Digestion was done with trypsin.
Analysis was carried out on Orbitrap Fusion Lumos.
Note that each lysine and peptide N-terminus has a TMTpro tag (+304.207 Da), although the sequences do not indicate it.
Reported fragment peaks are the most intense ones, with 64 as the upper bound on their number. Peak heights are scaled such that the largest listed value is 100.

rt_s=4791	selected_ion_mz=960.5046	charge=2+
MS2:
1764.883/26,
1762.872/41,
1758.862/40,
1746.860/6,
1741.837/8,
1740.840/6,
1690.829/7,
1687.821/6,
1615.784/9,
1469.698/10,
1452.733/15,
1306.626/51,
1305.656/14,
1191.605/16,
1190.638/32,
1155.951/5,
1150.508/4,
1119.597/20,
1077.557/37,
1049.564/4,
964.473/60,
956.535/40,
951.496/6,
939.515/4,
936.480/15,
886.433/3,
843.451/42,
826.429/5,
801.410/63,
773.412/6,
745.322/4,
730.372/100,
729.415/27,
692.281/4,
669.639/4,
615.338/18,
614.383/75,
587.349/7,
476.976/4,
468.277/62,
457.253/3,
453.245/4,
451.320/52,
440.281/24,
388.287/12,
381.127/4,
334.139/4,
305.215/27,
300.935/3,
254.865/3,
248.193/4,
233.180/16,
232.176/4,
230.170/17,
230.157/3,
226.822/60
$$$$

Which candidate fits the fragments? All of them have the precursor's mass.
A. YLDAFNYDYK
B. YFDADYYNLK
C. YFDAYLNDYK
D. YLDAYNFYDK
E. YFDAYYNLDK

Answer: C, YFDAYLNDYK. How many b and y ions does each candidate match? 8 for A, 10 for B, 17 for C, 6 for D and 12 for E.

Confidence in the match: firm
Interpreted peaks: tag ion (305.22), internal-FDA (334.14), a1 (440.28), y1 (451.32), b1 (468.28), a2 (587.35), y2 (614.38), y3 (729.42), b3 (730.37), a4 (773.41), b4 (801.41), y4-17 (826.43), y4 (843.45), a5 (936.48), y5-17 (939.52), precursor-18^2 (951.50), y5 (956.54), b5 (964.47), a6 (1049.56), b6 (1077.56), y6 (1119.60), y7 (1190.64), b7 (1191.61), y8 (1305.66), b8 (1306.63), y9 (1452.73), b9 (1469.70)